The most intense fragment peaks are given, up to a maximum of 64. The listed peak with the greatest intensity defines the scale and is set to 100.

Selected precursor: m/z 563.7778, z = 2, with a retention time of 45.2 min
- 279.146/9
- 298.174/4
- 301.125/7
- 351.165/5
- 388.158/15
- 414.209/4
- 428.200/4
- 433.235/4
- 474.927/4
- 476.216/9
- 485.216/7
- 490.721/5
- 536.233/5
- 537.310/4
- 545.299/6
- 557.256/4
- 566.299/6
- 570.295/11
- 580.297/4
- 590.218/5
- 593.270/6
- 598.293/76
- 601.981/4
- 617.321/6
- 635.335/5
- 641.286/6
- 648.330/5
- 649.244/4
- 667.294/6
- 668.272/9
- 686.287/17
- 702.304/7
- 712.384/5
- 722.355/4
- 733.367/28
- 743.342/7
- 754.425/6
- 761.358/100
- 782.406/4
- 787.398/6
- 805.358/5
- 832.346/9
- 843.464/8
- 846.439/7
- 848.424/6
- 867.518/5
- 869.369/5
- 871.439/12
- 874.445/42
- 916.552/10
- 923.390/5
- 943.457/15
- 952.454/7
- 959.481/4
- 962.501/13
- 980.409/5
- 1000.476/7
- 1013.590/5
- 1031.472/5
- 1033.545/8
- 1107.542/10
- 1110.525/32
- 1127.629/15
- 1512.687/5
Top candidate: HYSPIYLSF [99%]
PTMs: none; Elemental formula: C56H75N11O14; Protein: Squalene synthase (FDFT1, P37268); Species: Homo sapiens; Observed mass: 1125.541 Da; Residues the ladder does not order: H1-Y2, S8-F9
Annotation:
b2	301.125
b3	388.158
b4	485.216
b5	598.293
b6	761.358
b7	874.445
b5-H2O	580.297
b6-H2O	743.342
b8-H2O	943.457
a5	570.295
a6	733.367
a7	846.439
int(SPI)	298.174

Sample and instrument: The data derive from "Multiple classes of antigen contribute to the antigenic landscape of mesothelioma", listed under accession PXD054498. The origin of the sample is Homo sapiens. The sample: material: pleural effusion cells; clinical group: epithelioid malignant pleural mesothelioma; extract: HLA class I peptides (W6/32 immunoprecipitation). The samples were not digested with a protease. Measured on Bruker Daltonics timsTOF series.